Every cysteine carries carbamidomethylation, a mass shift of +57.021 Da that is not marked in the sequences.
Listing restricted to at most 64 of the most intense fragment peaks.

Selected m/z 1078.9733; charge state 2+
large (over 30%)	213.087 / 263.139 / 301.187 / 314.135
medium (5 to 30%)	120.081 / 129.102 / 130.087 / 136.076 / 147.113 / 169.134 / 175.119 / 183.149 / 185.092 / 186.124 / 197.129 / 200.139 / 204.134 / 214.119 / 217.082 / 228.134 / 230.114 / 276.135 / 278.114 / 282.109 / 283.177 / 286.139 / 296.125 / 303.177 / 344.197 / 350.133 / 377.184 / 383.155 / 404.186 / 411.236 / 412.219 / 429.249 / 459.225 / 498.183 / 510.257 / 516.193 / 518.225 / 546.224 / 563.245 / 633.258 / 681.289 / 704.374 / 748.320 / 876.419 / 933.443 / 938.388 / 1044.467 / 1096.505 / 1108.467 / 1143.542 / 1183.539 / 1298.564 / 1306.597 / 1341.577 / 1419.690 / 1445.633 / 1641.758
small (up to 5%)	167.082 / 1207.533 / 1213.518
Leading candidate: DSPDTPVFDSYGGDFQQPGK
Confidence in the match: 98%
Modified residues: none; Formula: C95H133N23O35; Error: -0.6 ppm; Observed mass: 2155.932 Da; Residues whose order the peaks leave open: D1-T5, P6-V7, G13-D14, F15-Q16
Fragment annotation:
y(3) 301.187
internal PDT 314.135
y(4)-NH3 412.219
y(9) 933.443
internal PDT-H2O 296.125
internal PVFD 459.225
y(13) 1445.633
y(2) 204.134
y(11) 1183.539
internal YGG 278.114
y(15) 1641.758
y(12) 1298.564
Imm-Y 136.076
y(6) 704.374
y(1)-H2O 129.102
y(10) 1096.505
y(1) 147.113
b(5) 516.193
y(4)-H2O 411.236
Imm-F 120.081
y(2)-H2O 186.124
b(5)-H2O 498.183
internal FDS 350.133
b(3)-H2O 282.109
internal PVF 344.197
y(1)-NH3 130.087
y(8) 876.419
y(3)-H2O 283.177
internal PDTPV 510.257
y(4) 429.249

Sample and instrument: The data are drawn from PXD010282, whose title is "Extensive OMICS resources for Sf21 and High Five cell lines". The study covers Spodoptera frugiperda and Trichoplusia ni. The sample: strain: Sf21; material: cells; extract: tryptic peptides, high pH reversed-phase prefractionated; method: MaxQuant Andromeda peak list, HCD FTMS. Digestion protease: trypsin. These are deconvoluted peaks, so an ion of higher charge, the precursor included, can appear at its 1+ m/z.